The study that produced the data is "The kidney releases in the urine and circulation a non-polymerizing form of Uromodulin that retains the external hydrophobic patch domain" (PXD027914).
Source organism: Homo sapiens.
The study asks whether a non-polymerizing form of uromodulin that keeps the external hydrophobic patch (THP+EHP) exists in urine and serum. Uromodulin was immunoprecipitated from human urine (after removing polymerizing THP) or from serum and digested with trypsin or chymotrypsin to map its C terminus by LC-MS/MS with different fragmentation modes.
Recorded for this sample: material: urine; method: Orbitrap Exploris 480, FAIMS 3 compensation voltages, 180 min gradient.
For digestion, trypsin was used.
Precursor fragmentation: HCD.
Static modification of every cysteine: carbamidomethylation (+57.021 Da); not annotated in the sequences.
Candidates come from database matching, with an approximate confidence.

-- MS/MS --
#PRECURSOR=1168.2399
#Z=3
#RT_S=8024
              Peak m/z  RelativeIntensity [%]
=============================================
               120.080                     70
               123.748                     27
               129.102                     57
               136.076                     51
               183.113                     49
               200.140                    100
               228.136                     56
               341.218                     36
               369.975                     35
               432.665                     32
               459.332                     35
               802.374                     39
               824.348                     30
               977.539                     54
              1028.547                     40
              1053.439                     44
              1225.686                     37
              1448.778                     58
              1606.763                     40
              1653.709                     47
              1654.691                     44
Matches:
- QVLDNLTM(+15.99)EKSDLEMQYETLQEELM(+15.99)ALKK - 0.30
- QVLDNLTMEKSDLEM(+15.99)QYETLQEELM(+15.99)ALKK - 0.30
Too few site-determining ions to place the modification firmly.
Marked peaks (top candidate): 459.332 is y4 | 977.539 is y8 | 1448.778 is y12 | 228.136 is b2 | 341.218 is b3 | 129.102 is y1-H2O | 200.140 is a2 | 136.076 is imm(Y)